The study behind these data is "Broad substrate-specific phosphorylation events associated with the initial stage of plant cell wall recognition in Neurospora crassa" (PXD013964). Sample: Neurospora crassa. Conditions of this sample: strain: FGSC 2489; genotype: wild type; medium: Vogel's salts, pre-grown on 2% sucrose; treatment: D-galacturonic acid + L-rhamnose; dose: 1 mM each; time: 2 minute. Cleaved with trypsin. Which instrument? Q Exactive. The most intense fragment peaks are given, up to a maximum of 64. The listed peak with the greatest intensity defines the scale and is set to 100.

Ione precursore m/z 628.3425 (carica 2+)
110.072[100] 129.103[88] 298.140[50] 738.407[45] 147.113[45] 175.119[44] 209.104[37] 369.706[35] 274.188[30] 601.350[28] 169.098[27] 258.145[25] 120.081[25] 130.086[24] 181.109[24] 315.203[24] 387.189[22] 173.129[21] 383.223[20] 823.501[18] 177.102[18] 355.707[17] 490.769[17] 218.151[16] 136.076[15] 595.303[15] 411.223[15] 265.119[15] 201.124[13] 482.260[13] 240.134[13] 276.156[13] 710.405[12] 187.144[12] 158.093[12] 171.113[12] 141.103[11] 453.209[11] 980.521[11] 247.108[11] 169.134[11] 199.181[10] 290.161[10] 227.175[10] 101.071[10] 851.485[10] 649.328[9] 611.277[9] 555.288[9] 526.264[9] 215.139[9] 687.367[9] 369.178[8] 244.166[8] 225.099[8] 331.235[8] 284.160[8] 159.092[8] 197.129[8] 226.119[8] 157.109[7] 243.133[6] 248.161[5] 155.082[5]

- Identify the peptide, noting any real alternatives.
  RPFLSHIEEK, 99%

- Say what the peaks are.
  147.113: y1; 276.156: y2; 601.350: b5; 738.407: b6; 369.706: b6^2+; 851.485: b7; 980.521: b8; 490.769: b8^2+; 555.288: b9^2+; 129.103: y1-H2O; 130.086: y1-NH3; 258.145: y2-H2O; 387.189: y3-H2O; 383.223: b3-H2O; 482.260: b8-NH3^2+; 710.405: a6; 110.072: imm(H); 120.081: imm(F)

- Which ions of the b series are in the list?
  b5, b6, b7, b8 and b9.

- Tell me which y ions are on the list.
  y1 and y2.

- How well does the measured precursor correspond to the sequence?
  The theoretical value, m/z 628.3433, yields a relative error of -1.3 ppm.

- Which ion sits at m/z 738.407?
  The signal at m/z 738.407 is annotated b6: the first 6 residues (RPFLSH), charge 1+.